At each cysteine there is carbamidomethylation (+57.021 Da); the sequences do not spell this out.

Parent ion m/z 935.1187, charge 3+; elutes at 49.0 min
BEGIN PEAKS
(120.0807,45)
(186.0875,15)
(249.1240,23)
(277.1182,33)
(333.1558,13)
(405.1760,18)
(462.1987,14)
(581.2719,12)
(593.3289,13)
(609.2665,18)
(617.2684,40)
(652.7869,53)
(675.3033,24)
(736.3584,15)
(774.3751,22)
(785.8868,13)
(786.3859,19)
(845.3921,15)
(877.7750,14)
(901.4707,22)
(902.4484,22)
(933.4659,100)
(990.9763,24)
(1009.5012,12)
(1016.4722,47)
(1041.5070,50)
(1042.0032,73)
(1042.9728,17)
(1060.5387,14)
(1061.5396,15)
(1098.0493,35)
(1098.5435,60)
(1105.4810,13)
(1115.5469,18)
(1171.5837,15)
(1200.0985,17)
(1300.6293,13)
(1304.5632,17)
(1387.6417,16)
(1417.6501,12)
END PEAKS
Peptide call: FEQGFITDPVVM[+15.9949]SPHHTVGDVFEAK
Assignment confidence: 0.90
Other possibilities: none
Calculated mass: 2802.3323 Da
Precursor error: +0.7 ppm
Explained intensity: 58%
Cleavages seen: 8 of 24
Observed mass: 2802.334 Da
Order not fixed by the main ion series: F1-E2, P9-D20, V21-K25
Peak assignments:
933.4659  y17++
1042.0032  y19++ M+1
1098.5435  y20++ M+1
1041.5070  y19++
120.0807  Imm-F
1098.0493  y20++
277.1182  b2+
990.9763  y18++
249.1240  a2+
901.4707  y17-CH4SO++
609.2665  b5+
405.1760  b3+
1200.0985  y22++
1171.5837  y21++
462.1987  b4+
593.3289  y5+
333.1558  int. QGF
581.2719  a5+
1009.5012  y19-CH4SO++

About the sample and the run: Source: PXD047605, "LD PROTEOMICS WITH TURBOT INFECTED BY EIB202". The sample material stems from Scophthalmus maximus. Sample conditions: material: liver lipid droplets; time: 48 hours post-injection; treatment: PBS injection (control). Proteins were subjected to digestion with trypsin. Acquisition: HCD on Q Exactive HF.